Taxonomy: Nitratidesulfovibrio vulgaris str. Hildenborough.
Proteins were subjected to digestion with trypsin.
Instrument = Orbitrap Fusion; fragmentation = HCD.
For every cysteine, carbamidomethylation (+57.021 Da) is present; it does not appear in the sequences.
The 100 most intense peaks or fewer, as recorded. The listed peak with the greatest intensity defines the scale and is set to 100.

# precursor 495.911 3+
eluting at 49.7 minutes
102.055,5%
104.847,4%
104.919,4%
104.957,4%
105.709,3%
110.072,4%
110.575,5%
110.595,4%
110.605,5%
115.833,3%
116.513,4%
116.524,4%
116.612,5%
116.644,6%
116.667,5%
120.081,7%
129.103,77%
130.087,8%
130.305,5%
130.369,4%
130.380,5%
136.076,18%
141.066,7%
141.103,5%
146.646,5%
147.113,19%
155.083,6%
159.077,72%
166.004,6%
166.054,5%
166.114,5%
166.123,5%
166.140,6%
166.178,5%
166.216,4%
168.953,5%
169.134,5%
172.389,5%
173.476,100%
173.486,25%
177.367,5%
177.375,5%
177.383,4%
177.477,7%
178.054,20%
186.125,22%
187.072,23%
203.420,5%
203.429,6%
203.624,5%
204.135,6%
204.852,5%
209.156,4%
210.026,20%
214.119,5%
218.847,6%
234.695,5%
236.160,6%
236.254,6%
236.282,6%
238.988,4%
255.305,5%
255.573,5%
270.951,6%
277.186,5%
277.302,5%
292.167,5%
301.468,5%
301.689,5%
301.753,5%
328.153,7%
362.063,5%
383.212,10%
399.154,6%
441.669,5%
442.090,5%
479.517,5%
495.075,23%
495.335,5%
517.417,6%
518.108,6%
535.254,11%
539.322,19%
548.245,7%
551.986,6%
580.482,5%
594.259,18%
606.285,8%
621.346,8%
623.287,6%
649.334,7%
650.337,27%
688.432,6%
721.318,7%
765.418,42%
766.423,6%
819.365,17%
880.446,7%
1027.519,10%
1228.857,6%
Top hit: DASGKFDPETYKK, almost certain
Elemental formula: C66H100N16O23
Share of listed intensity explained: 37%
Bonds covered: 6 of 12
Species: Nitratidesulfovibrio vulgaris
Measured neutral mass: 1484.711 Da
Residues the ladder does not order: D1-A2, S3-K5, P8-E9, T10-K12
Identified fragments: immonium E 102.06 | immonium F 120.08 | y1-H2O 129.10 | y1-NH3 130.09 | immonium Y 136.08 | y1 147.11 | a2 159.08 | b2 187.07 | internal PET 328.15 | y6++ 383.21 | y4 539.32 | b6 606.29 | y11++ 650.34 | b7 721.32 | y6 765.42 | y6 isotope 766.42 | y7 880.45 | y8 1027.52